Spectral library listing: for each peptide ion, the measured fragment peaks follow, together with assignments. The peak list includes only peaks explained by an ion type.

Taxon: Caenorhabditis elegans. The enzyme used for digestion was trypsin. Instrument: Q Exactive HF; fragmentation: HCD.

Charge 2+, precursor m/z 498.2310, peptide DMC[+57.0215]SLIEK
84.045	13	imm. E-H2O
84.081	21	imm. K-NH3
86.097	100	imm. L/I
88.040	22	a1
102.055	42	imm. E
104.053	15	imm. M
129.102	27	y1-H2O
130.086	18	y1-NH3
133.044	27	imm. C(cam)
147.113	34	y1
219.080	82	a2
247.075	7	b2
258.145	16	y2-H2O
276.154	15	y2
314.209	8	SLI internal
343.143	7	C[+57.0215]SL-H2O internal
361.153	17	C[+57.0215]SL internal
389.240	13	y3
502.326	4	y4
589.356	27	y5
749.384	46	y6
Chance of being right: 0.99

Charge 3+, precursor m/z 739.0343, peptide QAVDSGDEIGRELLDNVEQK
172.108	91	a2
175.071	9	DS-CO internal
182.092	77	b2-H2O
183.077	42	b2-NH3
187.108	33	VD-CO internal
200.102	69	b2
203.066	14	DS internal
215.103	45	VD internal
257.160	52	y2-H2O
258.107	11	EQ internal
258.144	85	y2-NH3
275.172	72	y2
281.161	32	b3-H2O
282.144	69	b3-NH3
299.172	47	b3
343.163	12	LDN internal
386.202	63	y3-H2O
396.186	43	b4-H2O
397.170	10	b4-NH3
404.214	34	y3
484.205	14	b5-NH3
503.280	11	y4
617.325	58	y5
650.847	20	y11++
655.267	13	b7-H2O
707.388	31	y12++
732.352	19	y6
733.032	65	prec-H2O+++
733.362	100	prec-NH3+++
771.910	13	y13++
772.408	16	y13++ isotope
790.881	40	b15-H2O++
845.435	20	y7
847.897	18	b16-H2O++
857.933	56	y15++
901.451	83	y16++
950.456	18	y17-NH3++
958.963	90	y17++
961.959	35	b18-H2O++
1008.498	58	y18++
1044.010	19	y19++
Chance of being right: 0.99